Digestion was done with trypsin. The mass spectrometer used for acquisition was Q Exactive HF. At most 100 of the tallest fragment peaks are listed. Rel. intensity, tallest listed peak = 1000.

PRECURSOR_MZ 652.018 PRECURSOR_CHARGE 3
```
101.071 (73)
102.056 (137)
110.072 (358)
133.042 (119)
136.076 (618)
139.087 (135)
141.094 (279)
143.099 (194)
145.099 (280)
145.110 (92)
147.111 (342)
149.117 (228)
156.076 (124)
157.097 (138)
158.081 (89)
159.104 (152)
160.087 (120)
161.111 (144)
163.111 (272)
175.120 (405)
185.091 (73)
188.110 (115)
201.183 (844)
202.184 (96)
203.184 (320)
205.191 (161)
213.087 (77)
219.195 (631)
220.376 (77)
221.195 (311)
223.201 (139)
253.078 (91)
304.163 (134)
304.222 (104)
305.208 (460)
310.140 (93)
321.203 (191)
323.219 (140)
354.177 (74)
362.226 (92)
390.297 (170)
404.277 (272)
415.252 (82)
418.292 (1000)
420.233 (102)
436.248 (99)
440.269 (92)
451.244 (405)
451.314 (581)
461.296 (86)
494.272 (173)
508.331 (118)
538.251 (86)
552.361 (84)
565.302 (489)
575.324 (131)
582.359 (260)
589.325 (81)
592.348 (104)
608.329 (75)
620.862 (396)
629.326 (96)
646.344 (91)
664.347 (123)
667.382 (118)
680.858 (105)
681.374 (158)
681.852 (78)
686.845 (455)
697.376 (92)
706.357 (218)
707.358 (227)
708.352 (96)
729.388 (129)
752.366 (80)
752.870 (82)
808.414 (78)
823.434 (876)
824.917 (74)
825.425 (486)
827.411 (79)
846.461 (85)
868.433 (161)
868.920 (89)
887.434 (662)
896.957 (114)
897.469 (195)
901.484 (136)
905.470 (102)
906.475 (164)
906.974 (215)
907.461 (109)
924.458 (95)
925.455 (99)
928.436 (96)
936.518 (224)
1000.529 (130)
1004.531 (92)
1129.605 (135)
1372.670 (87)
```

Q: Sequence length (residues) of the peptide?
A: Its length is 11 residues.

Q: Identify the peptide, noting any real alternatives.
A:
1. [+304.2054]-MRPPDIDQDMK[+304.2054] - confident

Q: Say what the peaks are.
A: 451.314 = y1; 582.359 = y2; 697.376 = y3; 681.852 = y9²⁺; 436.248 = b1; 592.348 = b2; 901.484 = b5; 451.244 = b5²⁺; 1129.605 = b7; 565.302 = b7²⁺; 629.326 = b8²⁺; 1372.670 = b9; 686.845 = b9²⁺; 752.366 = b10²⁺; 808.414 = y4-NH3; 575.324 = b2-NH3; 646.344 = prec-NH3³⁺; 101.071 = imm(Q); 752.870 = b10²⁺ M+1